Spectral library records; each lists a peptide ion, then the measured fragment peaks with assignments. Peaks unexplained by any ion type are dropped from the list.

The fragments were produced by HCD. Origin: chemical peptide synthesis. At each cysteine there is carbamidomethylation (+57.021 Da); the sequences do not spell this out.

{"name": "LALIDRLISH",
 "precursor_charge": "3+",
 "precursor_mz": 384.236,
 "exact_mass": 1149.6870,
 "mz": [110.071, 156.077, 157.134, 185.128, 225.098, 243.109, 313.191, 356.192, 370.705, 418.240, 427.248, 474.783, 483.790, 498.302, 519.307, 625.375, 682.425, 722.396, 723.385, 740.405, 767.512, 795.510, 835.475, 853.490, 966.574],
 "intensity": [599, 1000, 797, 349, 243, 535, 86, 34, 55, 33, 214, 47, 286, 157, 168, 70, 102, 45, 28, 326, 161, 165, 34, 346, 25],
 "annotation": ["imm(H)", "y1+", "a2+", "b2+", "y2-H2O+", "y2+", "y5++", "y3+", "y6++", "y7-H2O++", "y7++", "y8-H2O++", "y8++", "int. LIDR", "y9++", "y5+", "b6+", "y6-H2O+", "y6-NH3+", "y6+", "a7+", "b7+", "y7-H2O+", "y7+", "y8+"]}
How sure: very strong